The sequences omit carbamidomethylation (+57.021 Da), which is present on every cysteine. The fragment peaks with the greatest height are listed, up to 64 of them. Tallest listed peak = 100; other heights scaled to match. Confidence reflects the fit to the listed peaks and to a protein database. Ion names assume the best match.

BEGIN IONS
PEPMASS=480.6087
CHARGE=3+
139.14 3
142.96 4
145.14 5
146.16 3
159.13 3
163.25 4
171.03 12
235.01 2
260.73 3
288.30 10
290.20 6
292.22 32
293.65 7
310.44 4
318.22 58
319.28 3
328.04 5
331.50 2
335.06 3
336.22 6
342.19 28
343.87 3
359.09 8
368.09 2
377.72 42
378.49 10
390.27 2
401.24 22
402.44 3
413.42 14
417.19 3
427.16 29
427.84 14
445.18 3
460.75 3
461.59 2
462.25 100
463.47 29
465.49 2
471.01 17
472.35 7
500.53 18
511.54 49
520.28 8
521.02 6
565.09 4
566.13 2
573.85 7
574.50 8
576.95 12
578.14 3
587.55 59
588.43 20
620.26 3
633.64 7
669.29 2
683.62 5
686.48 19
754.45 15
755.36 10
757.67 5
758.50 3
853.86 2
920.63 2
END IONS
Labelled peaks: b10-H2O^2 = 511.54; b7^2 = 377.72; y3 = 401.24; y6 = 686.48; b7 = 754.45; b8^2 = 413.42; b3^2 = 171.03; b11^2 = 576.95; y2 = 288.30; y6^2 = 343.87
Candidate peptides:
1) SRPSRGP[Oxidation]ALTP[Oxidation]IR [60%]
2) SRP[Oxidation]SRGPALTP[Oxidation]IR [35%]
The site of the modification is ambiguous.
From protein: Lipolysis-stimulated lipoprotein receptor (LSR, Q86X29)
Location: 444-456

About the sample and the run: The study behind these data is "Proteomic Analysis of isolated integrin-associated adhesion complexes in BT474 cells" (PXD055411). The biological source of the sample is Homo sapiens. The instrument was LTQ FT. Fragment m/z values are accurate only to about 0.5.